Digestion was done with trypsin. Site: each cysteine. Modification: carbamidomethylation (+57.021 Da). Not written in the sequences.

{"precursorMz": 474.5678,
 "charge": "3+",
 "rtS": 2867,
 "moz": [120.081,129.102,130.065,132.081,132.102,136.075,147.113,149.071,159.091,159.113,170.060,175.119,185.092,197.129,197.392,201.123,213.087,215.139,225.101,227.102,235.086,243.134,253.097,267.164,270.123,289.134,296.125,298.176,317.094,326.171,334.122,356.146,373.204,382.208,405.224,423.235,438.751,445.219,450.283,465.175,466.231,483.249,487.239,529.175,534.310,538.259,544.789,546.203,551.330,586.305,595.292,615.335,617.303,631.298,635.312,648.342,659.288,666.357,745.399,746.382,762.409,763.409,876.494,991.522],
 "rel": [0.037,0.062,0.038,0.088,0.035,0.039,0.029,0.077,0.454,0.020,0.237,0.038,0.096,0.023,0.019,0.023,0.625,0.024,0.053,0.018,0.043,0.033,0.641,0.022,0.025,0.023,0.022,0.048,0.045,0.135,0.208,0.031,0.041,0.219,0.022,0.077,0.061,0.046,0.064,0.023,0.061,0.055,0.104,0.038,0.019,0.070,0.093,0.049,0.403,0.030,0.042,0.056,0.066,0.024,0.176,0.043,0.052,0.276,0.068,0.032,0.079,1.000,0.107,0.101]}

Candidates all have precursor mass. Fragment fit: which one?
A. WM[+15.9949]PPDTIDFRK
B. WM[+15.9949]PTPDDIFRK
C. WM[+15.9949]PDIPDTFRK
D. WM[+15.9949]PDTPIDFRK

Option C.

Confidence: firm, 99%
Fragment annotation:
y1+: 147.113
y3+: 450.283
y4+: 551.330
y5+: 666.357
y6+: 763.409
y6++: 382.208
y7+: 876.494
y7++: 438.751
y8+: 991.522
y9++: 544.789
b2+: 334.122
b4+: 546.203
b5+: 659.288
y1-H2O+: 129.102
y4-H2O++: 267.164
y5-H2O+: 648.342
y6-H2O+: 745.399
y6-NH3+: 746.382
y6-H2O++: 373.204
b2-CH4SO+: 270.123
b5-CH4SO+: 595.292
int PD-CO: 185.092
int PD: 213.087
int PDI: 326.171
int TFR: 405.224
int PDTFR: 617.303
immonium F: 120.081
immonium W: 159.091